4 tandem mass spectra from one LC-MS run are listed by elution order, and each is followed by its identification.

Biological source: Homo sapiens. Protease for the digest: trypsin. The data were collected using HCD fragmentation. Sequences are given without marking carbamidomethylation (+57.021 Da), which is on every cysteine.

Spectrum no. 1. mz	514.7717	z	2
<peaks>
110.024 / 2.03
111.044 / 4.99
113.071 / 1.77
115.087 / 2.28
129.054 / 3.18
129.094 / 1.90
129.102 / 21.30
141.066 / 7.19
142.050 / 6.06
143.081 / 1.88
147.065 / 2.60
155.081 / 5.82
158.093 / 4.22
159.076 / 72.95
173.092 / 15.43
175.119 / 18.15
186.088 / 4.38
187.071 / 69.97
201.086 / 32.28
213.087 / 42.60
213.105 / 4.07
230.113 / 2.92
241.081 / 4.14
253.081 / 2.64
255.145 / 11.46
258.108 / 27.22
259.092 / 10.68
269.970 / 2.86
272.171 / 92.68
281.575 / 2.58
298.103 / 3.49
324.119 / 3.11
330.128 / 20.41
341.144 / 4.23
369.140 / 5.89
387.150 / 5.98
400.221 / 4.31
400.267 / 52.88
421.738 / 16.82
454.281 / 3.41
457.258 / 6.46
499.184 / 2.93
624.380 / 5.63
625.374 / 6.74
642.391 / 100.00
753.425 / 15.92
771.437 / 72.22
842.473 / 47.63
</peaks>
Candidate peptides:
1. N(+0.98)AAEELKPR - 99%
Organism: Homo sapiens
Peaks accounted for:
* 175.119 = y1
* 272.171 = y2
* 400.267 = y3
* 642.391 = y5
* 771.437 = y6
* 842.473 = y7
* 421.738 = y7++
* 457.258 = y8++
* 187.071 = b2
* 258.108 = b3
* 387.150 = b4
* 158.093 = y1-NH3
* 255.145 = y2-NH3
* 624.380 = y5-H2O
* 753.425 = y6-H2O
* 241.081 = b3-NH3
* 369.140 = b4-H2O
* 159.076 = a2
* 230.113 = a3
* 115.087 = AA-CO internal
* 143.081 = AA internal
* 173.092 = AE-CO internal
* 201.086 = AE internal
* 259.092 = EE internal
* 330.128 = AEE internal

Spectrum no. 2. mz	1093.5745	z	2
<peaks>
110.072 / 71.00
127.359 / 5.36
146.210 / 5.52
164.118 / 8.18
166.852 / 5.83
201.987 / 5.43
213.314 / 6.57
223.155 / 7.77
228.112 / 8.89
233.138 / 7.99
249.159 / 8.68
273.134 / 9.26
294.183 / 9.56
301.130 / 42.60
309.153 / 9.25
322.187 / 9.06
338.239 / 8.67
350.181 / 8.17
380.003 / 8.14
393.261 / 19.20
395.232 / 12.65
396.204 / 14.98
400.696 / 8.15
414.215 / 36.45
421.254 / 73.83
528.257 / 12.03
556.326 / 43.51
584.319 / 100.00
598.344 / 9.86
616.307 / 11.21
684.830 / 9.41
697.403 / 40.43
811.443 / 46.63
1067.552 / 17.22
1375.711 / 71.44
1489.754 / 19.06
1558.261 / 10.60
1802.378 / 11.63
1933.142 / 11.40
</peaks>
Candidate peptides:
1. VAIHYINPPNPAKDNFTFK - 90%
Organism: Homo sapiens
Peaks accounted for:
* 294.183 = y2
* 395.232 = y3
* 1067.552 = y9
* 1375.711 = y12
* 1489.754 = y13
* 421.254 = b4
* 584.319 = b5
* 697.403 = b6
* 811.443 = b7
* 393.261 = a4
* 556.326 = a5
* 273.134 = HY-CO internal
* 301.130 = HY internal
* 309.153 = NPP internal
* 322.187 = AIH internal
* 414.215 = IHY internal
* 528.257 = HYIN internal
* 110.072 = immonium H

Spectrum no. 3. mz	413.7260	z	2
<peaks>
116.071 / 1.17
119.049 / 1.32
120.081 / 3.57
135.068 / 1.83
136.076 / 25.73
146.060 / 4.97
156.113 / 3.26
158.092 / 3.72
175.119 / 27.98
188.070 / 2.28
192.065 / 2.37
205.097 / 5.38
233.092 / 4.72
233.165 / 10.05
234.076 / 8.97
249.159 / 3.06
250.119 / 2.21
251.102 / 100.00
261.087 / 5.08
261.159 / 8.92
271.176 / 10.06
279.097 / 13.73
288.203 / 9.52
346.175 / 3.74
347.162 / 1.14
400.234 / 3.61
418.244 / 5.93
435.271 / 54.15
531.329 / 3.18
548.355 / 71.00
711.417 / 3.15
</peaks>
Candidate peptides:
1. N(+0.98)YIFLR - 99%
Organism: Homo sapiens
Peaks accounted for:
* 175.119 = y1
* 288.203 = y2
* 435.271 = y3
* 548.355 = y4
* 711.417 = y5
* 279.097 = b2
* 158.092 = y1-NH3
* 271.176 = y2-NH3
* 418.244 = y3-NH3
* 531.329 = y4-NH3
* 261.087 = b2-H2O
* 251.102 = a2
* 233.165 = IF-CO internal
* 261.159 = IF internal
* 120.081 = immonium F
* 136.076 = immonium Y

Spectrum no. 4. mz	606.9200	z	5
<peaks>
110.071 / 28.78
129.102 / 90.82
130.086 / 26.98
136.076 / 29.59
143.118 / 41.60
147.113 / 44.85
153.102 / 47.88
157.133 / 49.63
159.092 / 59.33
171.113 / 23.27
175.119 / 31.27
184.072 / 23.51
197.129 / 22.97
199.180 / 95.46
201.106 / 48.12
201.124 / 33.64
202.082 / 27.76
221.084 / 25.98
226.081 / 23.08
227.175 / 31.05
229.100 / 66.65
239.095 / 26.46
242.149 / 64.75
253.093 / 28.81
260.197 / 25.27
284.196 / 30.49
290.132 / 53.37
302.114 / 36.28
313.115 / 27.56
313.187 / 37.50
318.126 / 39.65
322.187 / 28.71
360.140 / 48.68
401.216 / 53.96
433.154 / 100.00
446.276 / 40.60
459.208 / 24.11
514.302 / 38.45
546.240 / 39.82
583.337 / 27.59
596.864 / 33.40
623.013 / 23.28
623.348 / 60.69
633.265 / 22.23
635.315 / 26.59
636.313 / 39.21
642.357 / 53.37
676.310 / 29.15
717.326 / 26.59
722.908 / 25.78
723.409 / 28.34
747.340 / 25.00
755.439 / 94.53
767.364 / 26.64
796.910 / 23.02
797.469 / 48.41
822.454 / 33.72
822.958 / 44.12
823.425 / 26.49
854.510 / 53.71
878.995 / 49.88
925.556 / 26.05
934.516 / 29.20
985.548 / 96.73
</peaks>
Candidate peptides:
1. MWDLSSNQAIQIAQHDAPVKTIHWIK - 99%
Organism: Homo sapiens
Peaks accounted for:
* 147.113 = y1
* 260.197 = y2
* 446.276 = y3
* 583.337 = y4
* 797.469 = y6
* 925.556 = y7
* 596.864 = y10++
* 722.908 = y12++
* 822.454 = y14++
* 878.995 = y15++
* 318.126 = b2
* 433.154 = b3
* 546.240 = b4
* 633.265 = b5
* 129.102 = y1-H2O
* 130.086 = y1-NH3
* 934.516 = y16-NH3++
* 290.132 = a2
* 313.187 = QAI internal
* 110.071 = immonium H
* 159.092 = immonium W
* 723.409 = y12++ isotope
* 822.958 = y14++ isotope
Likely also present: PMMVLQLPER (2+, m/z 607.32): y1 175.119, b2 229.100, b3 360.140, y3 401.216, b4 459.208, y4 514.302, y5 642.357, y6 755.439, y7 854.510, y8 985.548